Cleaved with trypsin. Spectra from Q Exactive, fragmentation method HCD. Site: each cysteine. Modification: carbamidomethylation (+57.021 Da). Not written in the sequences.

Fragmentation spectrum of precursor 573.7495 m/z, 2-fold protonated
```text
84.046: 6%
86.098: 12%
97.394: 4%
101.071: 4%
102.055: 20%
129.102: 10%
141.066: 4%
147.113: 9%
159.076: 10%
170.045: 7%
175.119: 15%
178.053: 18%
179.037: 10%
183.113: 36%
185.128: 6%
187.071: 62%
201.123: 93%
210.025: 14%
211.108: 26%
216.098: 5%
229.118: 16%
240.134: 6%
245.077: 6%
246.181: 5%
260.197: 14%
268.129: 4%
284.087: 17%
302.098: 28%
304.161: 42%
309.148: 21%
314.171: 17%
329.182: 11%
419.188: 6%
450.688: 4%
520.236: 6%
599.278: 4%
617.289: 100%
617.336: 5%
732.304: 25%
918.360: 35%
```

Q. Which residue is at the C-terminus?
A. Arginine, written R.

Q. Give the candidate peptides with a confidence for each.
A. EVGEDPTDER
Confidence: 99%

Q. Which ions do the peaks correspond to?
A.
y5: 617.289
a2: 201.123
int. GE: 187.071
y2: 304.161
int. GED: 302.098
b2-H2O: 211.108
y5(2+): 309.148
a1: 102.055
int. GED-H2O: 284.087
b2: 229.118
y1: 175.119
int. GE-CO: 159.076
y4: 520.236
int. ED: 245.077
imm. E-H2O: 84.046
y3: 419.188
y8-H2O(2+): 450.688
b3-H2O: 268.129
y5-H2O: 599.278

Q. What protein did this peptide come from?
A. Citrate synthase (PLOB_00007253, A0ABN8QJX9), residues 325 to 334.

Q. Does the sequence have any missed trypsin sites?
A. There are none.